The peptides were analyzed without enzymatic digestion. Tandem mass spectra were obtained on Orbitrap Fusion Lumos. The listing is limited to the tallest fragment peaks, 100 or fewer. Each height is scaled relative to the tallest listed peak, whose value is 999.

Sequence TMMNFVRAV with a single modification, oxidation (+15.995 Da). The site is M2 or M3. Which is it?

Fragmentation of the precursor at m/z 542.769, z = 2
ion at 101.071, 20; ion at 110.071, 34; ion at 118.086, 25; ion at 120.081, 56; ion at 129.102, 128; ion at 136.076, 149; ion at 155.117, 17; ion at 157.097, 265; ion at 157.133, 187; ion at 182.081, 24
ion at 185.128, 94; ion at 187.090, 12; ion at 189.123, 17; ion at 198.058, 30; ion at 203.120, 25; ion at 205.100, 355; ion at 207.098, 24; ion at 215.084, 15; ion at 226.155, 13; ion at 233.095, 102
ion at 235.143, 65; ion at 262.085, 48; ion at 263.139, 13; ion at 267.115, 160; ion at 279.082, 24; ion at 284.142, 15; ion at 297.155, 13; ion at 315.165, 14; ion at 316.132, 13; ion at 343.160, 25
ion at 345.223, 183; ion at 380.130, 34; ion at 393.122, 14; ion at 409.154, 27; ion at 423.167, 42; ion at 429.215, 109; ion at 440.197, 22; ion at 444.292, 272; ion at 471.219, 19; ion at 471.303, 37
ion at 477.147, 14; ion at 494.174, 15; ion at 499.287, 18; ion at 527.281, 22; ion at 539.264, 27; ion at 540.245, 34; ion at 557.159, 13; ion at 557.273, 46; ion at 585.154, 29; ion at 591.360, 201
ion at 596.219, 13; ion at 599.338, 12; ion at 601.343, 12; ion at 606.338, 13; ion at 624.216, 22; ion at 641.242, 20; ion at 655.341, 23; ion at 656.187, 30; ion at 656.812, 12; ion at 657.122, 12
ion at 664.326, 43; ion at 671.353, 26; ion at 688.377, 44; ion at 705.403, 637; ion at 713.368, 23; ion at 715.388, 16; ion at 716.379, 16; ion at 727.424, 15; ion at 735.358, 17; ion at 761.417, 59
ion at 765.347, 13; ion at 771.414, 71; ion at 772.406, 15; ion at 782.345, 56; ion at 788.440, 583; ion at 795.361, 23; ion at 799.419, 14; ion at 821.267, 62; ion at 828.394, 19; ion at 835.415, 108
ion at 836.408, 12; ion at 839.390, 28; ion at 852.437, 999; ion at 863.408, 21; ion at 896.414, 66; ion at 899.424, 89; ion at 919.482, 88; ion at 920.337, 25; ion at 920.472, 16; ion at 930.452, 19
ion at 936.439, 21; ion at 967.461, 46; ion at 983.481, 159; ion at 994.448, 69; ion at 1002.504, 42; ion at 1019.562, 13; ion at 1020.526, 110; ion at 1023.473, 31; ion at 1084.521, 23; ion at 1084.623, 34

The modification is on M3: TMM[+15.9949]NFVRAV. The modification must be on M3, not on M2, to fit b2+ at 233.095 and y7+ at 852.437.

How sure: 99%
Marked peaks: 852.44 is y7+ | 705.40 is y6+ | 788.44 is y7-CH4SO+ | 205.10 is a2+ | 444.29 is y4+ | 591.36 is y5+ | 345.22 is y3+ | 983.48 is y8+ | 835.42 is y7-NH3+ | 233.10 is b2+ | 919.48 is y8-CH4SO+ | 896.41 is b7+ | 120.08 is imm. F | 262.09 is internal M[+15.9949]N | 688.38 is y6-NH3+ | 380.13 is b3+ | 409.15 is internal M[+15.9949]NF | 118.09 is y1+ | 279.08 is internal MM[+15.9949] | 1084.52 is precursor+ | 624.22 is b5-NH3+ | 440.20 is b7-NH3++ | 641.24 is b5+ | 189.12 is y2+ | 215.08 is b2-H2O+ | 494.17 is b4+ | 393.12 is internal MM[+15.9949]N | 477.15 is b4-NH3+ | 316.13 is b3-CH4SO+